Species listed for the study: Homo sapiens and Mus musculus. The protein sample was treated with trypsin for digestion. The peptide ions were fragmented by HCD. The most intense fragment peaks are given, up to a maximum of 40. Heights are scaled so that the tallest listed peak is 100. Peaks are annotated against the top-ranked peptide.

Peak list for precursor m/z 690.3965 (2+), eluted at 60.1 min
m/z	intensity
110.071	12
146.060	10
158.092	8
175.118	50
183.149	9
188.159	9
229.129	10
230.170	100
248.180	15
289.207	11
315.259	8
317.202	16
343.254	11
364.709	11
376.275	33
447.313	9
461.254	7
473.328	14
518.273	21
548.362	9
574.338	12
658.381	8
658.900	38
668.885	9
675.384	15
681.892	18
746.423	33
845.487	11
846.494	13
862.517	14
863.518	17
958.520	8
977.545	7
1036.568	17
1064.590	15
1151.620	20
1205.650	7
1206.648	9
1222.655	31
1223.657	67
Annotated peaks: 158.09 -> y1-NH3, 175.12 -> y1, 229.13 -> y2-NH3, 230.17 -> tag ion, 289.21 -> a1, 317.20 -> b1, 461.25 -> b3, 518.27 -> y4-NH3, 574.34 -> b4, 675.38 -> b5, 746.42 -> b6, 845.49 -> b7
Peptide matches:
#1 (+229.16)-SSGLTAVW(+3.99)VAR - 90%
Modifications: a TMT 6/10/11-plex tag on the N-terminus and oxidation to kynurenine on W8; Error: +0.9 ppm; Matched intensity: 40%; Cleavages seen: 7 of 10; Measured neutral mass: 1378.778 Da